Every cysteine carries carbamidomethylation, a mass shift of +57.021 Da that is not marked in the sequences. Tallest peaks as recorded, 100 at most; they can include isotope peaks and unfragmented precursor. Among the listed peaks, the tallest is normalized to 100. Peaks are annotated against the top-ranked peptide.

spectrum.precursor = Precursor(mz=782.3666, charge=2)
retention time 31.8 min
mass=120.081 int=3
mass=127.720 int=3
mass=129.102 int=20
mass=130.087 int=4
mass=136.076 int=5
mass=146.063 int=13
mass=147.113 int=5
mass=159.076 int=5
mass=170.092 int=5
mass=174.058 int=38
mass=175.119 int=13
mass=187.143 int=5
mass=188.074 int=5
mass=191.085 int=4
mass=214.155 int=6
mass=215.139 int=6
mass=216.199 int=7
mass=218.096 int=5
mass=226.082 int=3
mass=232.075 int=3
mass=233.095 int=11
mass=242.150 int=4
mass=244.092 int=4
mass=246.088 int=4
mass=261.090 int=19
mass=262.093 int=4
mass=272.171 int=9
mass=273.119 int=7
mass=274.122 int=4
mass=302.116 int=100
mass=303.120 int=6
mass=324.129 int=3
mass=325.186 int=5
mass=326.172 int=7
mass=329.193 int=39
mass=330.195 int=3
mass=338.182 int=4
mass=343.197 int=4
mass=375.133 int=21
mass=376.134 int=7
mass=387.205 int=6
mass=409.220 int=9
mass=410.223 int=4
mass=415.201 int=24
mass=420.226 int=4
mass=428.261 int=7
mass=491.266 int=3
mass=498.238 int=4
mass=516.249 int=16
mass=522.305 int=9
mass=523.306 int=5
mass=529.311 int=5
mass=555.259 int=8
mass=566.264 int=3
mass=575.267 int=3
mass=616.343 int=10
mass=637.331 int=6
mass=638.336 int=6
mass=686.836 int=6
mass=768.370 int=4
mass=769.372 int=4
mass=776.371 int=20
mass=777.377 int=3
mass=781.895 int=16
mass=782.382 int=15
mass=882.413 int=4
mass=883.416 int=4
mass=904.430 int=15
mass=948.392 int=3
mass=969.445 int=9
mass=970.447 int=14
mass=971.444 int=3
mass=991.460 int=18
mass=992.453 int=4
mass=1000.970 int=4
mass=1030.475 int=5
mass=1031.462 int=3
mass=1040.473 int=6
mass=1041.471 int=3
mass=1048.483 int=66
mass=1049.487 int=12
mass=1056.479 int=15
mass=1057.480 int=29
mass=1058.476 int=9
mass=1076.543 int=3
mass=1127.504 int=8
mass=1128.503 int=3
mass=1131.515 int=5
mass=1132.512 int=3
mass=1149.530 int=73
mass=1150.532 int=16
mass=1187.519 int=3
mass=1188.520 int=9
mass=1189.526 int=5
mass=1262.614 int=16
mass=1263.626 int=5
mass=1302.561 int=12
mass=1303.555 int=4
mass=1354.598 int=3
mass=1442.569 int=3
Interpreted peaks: 146.063 a1; 159.076 int(TG); 174.058 b1; 175.119 y1; 187.143 int(IT-CO); 214.155 int(QI-CO); 215.139 int(IT); 242.150 int(QI); 272.171 y2; 273.119 int(GSQ); 302.116 b2; 303.120 b2 isotope; 325.186 int(QIT-H2O); 329.193 y3; 330.195 y3 isotope; 343.197 int(QIT); 387.205 a3; 415.201 b3; 428.261 y4; 498.238 b4-H2O; 516.249 b4; 529.311 y5; 555.259 b5-H2O; 566.264 y11-H2O 2+; 575.267 y11 2+; 616.343 y6; 686.836 y13-H2O 2+; 776.371 y7; 777.377 y7 isotope; 904.430 y8; 948.392 b8; 991.460 y9; 1030.475 y10-H2O; 1031.462 y10-NH3; 1048.483 y10; 1049.487 y10 isotope; 1131.515 y11-H2O; 1132.512 y11-H2O isotope; 1149.530 y11; 1150.532 y11 isotope; 1262.614 y12; 1263.626 y12 isotope
Putative peptide: [+42.0106]-MQITGSQCSTVGPR
Probability correct: 0.99
Mods: acetylation on the N-terminus; Share of listed intensity explained: 61%; Cleavages seen: 13 of 13; Precursor neutral mass: 1562.719 Da; Residues the ladder does not order: none
Probable co-eluting peptide: MENMSSNMDIAYR (2+), giving 261.090 b2; 338.182 y2; 375.133 b3; 409.220 y3; 522.305 y4; 637.331 y5; 768.370 y6; 882.413 y7; 969.445 y8; 1056.479 y9; 1187.519 y10

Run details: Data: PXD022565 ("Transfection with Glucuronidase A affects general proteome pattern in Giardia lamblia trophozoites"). Sample: Giardia duodenalis assemblage B. Recorded for this sample: strain: WBC6; material: trophozoites; genotype: wild type (untransfected); medium: modified TYI-S-33. Proteins were cut into peptides with trypsin. Acquisition: HCD on Q Exactive HF.